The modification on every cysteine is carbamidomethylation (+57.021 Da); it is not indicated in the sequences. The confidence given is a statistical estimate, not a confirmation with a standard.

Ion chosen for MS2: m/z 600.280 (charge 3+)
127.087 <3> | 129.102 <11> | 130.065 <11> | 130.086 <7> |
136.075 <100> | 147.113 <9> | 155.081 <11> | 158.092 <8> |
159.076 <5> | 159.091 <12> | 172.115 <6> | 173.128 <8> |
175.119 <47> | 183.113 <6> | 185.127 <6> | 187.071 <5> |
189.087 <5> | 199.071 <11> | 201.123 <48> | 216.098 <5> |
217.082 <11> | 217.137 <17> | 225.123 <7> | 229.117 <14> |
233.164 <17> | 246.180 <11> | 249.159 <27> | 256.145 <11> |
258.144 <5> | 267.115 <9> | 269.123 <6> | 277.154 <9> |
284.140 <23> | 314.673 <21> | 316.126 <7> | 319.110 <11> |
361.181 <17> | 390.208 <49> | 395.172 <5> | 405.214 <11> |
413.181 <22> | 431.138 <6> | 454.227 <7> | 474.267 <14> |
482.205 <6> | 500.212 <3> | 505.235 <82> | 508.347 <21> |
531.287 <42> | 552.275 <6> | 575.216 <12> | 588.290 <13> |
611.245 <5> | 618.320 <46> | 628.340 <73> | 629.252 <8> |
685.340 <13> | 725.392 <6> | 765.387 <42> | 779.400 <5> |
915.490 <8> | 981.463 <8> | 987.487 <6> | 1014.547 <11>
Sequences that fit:
1. YIQ(+0.98)PWESEFIDSQR 0.70
2. YIQPWESEFIDSQR with an M+1 precursor 0.30
Species: Homo sapiens
Neutral mass: 1797.818 Da
Annotation (first sequence): y1+ at 175.119; y3+ at 390.208; y4+ at 505.235; y5+ at 618.320; y6+ at 765.387; y8+ at 981.463; b2+ at 277.154; y1-NH3+ at 158.092; a2+ at 249.159; int(Q(+0.98)PW) at 413.181; int(PWES) at 500.212; int(PWESE) at 629.252; imm Y at 136.075; imm W at 159.091

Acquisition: Organism of origin: Homo sapiens. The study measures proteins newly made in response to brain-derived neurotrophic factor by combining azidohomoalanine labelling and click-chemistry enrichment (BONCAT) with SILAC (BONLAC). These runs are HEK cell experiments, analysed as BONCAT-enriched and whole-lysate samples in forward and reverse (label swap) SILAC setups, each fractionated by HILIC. The protease used was trypsin. The experiment used HCD for fragmentation.